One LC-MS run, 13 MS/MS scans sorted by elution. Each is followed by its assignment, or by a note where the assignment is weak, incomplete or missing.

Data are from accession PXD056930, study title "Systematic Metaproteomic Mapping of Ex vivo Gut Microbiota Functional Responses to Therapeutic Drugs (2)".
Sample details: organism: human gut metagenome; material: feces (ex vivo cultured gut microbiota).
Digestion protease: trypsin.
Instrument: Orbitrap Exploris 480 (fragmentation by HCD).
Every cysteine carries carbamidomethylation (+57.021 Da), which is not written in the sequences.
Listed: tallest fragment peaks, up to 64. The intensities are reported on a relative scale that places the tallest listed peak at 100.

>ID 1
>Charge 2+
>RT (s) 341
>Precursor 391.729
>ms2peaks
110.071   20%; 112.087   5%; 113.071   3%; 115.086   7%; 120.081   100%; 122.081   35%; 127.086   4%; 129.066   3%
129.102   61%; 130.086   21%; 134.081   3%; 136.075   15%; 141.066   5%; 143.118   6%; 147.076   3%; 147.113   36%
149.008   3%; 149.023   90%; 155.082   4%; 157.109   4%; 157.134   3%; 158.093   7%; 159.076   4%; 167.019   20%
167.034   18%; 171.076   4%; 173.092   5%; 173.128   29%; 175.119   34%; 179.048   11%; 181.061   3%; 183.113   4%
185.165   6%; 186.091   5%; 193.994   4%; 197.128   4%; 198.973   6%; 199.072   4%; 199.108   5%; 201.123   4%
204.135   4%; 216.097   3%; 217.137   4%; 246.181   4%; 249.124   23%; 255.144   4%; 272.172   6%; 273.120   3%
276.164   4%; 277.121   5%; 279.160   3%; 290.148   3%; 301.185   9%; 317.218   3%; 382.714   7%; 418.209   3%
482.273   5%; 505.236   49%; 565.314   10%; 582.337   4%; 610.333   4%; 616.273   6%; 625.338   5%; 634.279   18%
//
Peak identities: none
Best hit: not identified

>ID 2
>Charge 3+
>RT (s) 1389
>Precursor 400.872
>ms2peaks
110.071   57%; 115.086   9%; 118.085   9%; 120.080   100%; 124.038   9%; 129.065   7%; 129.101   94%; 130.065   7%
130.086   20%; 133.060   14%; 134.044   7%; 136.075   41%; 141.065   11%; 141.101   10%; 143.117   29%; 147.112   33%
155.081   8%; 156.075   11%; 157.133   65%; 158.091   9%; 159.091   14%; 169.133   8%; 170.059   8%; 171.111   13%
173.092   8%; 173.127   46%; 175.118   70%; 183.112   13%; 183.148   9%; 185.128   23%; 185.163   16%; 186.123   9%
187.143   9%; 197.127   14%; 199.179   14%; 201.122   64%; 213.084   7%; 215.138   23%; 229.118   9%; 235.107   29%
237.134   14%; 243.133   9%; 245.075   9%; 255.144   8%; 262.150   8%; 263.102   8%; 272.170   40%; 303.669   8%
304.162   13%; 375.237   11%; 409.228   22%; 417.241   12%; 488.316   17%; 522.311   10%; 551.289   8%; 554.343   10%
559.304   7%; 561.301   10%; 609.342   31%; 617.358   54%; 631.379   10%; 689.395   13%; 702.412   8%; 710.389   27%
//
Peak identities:
m/z 175.118: y1 +R
m/z 272.170: y2 +P
m/z 409.228: y3 +H
m/z 522.311: y4 +I
m/z 609.342: y5 +S
m/z 710.389: y6 +T
m/z 229.118: b2 +VE
m/z 158.091: y1-NH3
m/z 255.144: y2-NH3
m/z 201.122: a2
m/z 110.071: imm. H
m/z 120.080: imm. F
Best hit: VEDFTSIHPR
Match probability: 98%

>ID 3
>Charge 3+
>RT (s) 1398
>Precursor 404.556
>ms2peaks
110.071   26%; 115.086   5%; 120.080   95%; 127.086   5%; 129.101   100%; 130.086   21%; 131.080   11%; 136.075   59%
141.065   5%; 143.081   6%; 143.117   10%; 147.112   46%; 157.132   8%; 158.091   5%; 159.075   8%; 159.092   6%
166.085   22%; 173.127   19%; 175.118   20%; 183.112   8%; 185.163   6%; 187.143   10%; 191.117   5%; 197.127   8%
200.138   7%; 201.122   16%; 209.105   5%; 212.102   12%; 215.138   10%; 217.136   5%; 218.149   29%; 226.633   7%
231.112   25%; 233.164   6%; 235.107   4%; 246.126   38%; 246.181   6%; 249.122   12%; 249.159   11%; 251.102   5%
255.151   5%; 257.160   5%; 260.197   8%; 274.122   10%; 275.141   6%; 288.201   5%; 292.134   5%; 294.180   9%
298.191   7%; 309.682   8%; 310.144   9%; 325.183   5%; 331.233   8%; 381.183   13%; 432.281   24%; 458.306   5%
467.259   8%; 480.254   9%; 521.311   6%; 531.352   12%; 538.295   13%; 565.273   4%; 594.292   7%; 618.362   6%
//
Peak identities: none
Best hit: unidentified

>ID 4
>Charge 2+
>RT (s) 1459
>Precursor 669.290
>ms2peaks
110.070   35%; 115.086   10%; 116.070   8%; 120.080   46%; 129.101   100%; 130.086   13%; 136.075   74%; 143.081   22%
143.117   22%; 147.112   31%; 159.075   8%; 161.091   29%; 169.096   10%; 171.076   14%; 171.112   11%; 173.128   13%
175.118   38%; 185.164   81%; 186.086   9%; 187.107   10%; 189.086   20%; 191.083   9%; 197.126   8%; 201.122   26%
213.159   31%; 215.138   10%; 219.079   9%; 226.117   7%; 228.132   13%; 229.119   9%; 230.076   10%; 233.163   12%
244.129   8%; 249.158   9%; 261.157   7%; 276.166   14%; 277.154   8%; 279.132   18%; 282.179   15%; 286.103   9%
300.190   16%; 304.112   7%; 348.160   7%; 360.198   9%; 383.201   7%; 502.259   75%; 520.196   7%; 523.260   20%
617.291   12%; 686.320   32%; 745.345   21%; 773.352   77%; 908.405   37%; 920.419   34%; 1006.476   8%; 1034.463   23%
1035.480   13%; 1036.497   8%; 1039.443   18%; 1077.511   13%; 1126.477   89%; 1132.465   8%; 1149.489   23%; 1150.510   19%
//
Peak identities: none
Best hit: unassigned
A peptide near this m/z would explain some peaks: VISMYQDPETR (2+), giving y1 175.118, b2 213.159, y2 276.166, b3 300.190, y4 502.259, y5 617.291, y6 745.345, y7 908.405, y9 1126.477

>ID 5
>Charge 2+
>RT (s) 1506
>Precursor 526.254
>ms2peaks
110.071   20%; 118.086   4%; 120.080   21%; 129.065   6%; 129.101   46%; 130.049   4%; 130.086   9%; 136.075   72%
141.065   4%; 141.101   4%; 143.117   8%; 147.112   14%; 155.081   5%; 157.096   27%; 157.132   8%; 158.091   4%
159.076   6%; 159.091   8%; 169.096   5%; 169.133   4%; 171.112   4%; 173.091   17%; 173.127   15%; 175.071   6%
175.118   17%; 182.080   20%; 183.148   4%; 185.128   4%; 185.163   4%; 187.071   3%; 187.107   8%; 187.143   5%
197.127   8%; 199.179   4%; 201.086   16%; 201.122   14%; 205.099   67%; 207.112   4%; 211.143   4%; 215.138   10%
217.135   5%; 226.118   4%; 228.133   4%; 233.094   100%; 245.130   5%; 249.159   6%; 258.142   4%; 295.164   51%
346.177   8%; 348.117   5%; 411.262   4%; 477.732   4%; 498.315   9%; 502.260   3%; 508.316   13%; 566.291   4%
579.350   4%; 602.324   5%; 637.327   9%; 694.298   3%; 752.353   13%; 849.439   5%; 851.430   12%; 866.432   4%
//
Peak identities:
m/z 175.118: y1 +R
m/z 566.291: y4 +YLD
m/z 637.327: y5 +A
m/z 752.353: y6 +D
m/z 201.086: b2 +AE
m/z 158.091: y1-NH3
m/z 173.091: a2
m/z 136.075: imm. Y
Best hit: AEVDAYLDR
Match probability: 85%
Lower-ranked matches: something else (confidence 15%)

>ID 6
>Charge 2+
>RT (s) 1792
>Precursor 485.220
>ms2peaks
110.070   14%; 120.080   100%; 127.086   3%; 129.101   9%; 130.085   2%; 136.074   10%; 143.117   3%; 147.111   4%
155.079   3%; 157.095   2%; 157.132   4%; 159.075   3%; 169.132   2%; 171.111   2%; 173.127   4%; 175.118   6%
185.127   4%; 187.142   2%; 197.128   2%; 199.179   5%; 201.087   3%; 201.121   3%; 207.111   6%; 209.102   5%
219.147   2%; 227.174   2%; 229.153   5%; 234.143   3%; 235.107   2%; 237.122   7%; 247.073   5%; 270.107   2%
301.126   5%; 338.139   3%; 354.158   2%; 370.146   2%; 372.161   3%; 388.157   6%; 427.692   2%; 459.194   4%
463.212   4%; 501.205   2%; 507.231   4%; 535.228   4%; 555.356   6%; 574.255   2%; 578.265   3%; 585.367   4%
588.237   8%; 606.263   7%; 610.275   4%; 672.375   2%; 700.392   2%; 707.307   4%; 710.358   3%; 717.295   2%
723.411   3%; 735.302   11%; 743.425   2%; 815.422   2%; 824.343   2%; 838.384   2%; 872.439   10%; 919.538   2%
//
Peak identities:
m/z 147.111: y1 +K
m/z 234.143: y2 +S
m/z 463.212: y5 +GGD
m/z 610.275: y6 +F
m/z 838.384: y8 +DL
m/z 247.073: b2 +MD
m/z 507.231: b4 +LF
m/z 129.101: y1-H2O
m/z 130.085: y1-NH3
m/z 120.080: imm. F
Best hit: MDLFGGDSK
Match probability: 80%
Lower-ranked matches: something else (confidence 20%)

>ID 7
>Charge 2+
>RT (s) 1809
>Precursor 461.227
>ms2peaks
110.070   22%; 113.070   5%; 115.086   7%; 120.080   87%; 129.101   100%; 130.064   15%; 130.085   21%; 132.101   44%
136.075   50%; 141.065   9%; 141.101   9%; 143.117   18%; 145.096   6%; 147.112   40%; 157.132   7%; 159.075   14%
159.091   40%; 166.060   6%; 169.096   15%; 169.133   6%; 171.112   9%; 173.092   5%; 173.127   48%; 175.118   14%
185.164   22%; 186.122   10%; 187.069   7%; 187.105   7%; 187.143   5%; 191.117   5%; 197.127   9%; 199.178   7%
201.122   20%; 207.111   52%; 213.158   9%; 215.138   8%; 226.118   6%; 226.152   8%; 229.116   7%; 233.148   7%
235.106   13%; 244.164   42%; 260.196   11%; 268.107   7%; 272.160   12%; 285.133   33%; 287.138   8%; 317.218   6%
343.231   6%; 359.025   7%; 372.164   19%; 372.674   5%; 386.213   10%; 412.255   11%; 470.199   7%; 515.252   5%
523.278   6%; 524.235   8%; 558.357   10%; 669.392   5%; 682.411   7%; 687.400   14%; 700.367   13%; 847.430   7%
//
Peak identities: none
Best hit: none found

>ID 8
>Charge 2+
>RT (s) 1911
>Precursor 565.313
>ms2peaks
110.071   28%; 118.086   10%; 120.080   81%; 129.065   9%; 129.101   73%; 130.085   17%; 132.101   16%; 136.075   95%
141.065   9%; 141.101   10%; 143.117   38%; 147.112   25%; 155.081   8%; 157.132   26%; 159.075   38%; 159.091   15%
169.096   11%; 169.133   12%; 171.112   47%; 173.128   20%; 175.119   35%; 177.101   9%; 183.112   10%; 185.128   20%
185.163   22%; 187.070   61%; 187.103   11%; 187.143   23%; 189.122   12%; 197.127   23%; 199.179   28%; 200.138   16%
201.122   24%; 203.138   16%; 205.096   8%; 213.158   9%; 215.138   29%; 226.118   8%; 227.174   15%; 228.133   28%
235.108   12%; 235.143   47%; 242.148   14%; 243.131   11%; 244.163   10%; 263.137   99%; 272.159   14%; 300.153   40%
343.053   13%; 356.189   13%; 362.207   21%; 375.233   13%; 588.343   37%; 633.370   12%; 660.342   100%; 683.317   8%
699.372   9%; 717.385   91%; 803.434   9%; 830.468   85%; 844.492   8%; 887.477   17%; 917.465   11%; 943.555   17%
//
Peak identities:
m/z 175.119: y1 +R
m/z 375.233: y3 +TV
m/z 588.343: y5 +NV
m/z 717.385: y6 +E
m/z 830.468: y7 +L
m/z 943.555: y8 +L
m/z 187.070: b2 +DA
m/z 300.153: b3 +L
m/z 699.372: y6-H2O
m/z 159.075: a2
m/z 272.159: a3
Best hit: DALLENVTVR
Match probability: 95%

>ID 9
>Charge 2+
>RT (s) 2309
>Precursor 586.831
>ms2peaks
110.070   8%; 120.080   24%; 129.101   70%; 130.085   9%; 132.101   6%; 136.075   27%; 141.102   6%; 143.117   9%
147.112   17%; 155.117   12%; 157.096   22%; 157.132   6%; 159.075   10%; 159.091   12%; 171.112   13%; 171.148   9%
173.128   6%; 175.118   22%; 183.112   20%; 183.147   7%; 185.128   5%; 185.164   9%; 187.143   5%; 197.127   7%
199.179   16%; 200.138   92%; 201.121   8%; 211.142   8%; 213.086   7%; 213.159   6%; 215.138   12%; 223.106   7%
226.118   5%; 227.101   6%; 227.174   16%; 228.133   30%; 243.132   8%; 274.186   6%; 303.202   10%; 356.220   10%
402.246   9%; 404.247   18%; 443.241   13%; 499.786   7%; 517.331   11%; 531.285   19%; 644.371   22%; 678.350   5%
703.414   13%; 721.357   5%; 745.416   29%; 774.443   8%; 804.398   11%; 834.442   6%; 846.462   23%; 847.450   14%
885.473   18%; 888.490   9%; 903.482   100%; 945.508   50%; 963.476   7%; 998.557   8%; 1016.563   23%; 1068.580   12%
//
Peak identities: none
Best hit: no confident match

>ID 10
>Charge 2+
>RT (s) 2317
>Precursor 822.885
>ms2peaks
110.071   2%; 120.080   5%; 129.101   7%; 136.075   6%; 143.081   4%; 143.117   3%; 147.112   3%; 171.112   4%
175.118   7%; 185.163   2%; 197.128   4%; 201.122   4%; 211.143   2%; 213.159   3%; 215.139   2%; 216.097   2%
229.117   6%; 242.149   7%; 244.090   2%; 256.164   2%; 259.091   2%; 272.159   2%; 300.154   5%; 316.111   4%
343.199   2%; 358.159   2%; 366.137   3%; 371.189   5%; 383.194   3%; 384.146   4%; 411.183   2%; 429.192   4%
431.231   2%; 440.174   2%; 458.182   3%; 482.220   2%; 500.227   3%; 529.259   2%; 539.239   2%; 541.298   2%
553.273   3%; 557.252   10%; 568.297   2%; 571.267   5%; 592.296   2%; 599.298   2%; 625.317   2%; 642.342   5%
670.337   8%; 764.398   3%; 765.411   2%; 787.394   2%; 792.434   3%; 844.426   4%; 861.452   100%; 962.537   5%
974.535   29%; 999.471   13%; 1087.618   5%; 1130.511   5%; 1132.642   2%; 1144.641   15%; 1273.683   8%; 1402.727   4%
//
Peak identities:
m/z 147.112: y1 +K
m/z 787.394: y7
m/z 999.471: y9 +PD
m/z 1130.511: y10 +M
m/z 244.090: b2 +EN
m/z 129.101: y1-H2O
m/z 557.252: y10-NH3(2+)
m/z 384.146: b4-H2O
m/z 216.097: a2
m/z 120.080: imm. F
m/z 136.075: imm. Y
Best hit: ENTGLMPDAYFSATK
Match probability: 70%
Lower-ranked matches: something else (confidence 30%)

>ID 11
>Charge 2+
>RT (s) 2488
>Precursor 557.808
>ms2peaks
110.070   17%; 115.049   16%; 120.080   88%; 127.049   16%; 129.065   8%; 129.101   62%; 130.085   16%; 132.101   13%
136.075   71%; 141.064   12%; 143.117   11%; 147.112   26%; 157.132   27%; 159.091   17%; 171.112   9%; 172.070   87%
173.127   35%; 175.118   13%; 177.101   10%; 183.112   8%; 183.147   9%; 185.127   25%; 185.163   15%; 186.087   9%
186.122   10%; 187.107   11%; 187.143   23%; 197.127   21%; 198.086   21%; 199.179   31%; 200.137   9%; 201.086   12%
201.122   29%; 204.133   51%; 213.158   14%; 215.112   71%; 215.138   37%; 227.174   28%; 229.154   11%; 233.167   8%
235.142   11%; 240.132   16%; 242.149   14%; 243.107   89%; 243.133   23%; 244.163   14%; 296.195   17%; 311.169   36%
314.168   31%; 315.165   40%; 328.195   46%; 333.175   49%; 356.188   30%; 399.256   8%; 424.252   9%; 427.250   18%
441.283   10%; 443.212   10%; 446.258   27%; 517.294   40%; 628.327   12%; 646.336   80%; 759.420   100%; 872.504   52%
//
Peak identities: none
Best hit: no peptide assigned

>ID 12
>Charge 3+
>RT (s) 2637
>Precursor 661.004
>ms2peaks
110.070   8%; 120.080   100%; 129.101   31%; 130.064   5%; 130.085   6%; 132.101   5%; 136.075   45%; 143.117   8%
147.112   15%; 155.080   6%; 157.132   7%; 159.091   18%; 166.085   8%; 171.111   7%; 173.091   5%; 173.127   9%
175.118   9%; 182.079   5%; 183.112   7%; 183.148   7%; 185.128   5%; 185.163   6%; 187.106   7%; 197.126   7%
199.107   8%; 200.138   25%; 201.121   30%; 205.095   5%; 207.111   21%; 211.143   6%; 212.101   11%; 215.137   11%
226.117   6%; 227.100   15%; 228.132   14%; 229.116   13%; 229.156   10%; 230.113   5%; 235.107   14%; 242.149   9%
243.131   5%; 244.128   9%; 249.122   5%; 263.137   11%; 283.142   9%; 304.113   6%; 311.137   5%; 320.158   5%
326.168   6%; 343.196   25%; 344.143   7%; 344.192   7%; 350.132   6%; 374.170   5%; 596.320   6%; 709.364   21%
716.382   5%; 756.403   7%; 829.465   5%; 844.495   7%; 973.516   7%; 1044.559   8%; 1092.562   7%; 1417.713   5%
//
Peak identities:
m/z 147.112: y1 +K
m/z 844.495: y8
m/z 973.516: y9 +E
m/z 1044.559: y10 +A
m/z 596.320: y11(2+) +F
m/z 1417.713: y13 +PE
m/z 709.364: y13(2+)
m/z 235.107: b2 +FS
m/z 129.101: y1-H2O
m/z 130.085: y1-NH3
m/z 200.138: y2-H2O
m/z 201.121: y2-NH3
m/z 207.111: a2
m/z 304.113: internal STD
m/z 326.168: internal DLP
m/z 374.170: internal PEF
m/z 120.080: imm. F
Best hit: FSTDLPEFAEAEKAVQAK
Match probability: 90%

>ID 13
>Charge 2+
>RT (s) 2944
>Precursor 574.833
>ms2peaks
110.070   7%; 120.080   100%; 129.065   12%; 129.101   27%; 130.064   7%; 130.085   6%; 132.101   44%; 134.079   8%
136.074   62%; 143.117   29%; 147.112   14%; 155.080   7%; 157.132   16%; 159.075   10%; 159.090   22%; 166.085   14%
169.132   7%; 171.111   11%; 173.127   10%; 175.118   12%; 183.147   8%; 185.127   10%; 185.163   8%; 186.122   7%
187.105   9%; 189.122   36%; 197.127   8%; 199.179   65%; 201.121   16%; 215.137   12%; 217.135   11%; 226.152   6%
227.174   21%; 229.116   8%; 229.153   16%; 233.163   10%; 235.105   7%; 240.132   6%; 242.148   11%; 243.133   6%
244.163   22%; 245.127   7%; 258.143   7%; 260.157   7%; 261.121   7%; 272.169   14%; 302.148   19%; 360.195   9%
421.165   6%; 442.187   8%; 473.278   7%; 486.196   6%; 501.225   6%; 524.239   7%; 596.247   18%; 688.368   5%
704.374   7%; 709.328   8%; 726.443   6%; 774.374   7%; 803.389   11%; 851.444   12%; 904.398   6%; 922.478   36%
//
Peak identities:
m/z 147.112: y1 +K
m/z 704.374: y6
m/z 851.444: y7 +F
m/z 922.478: y8 +A
m/z 227.174: b2 +LI
m/z 129.101: y1-H2O
m/z 130.085: y1-NH3
m/z 258.143: y2-H2O
m/z 199.179: a2
m/z 421.165: internal AFSD
m/z 120.080: imm. F
Best hit: LIAFSDLLEK
Match probability: 80%
Lower-ranked matches: something else (confidence 20%)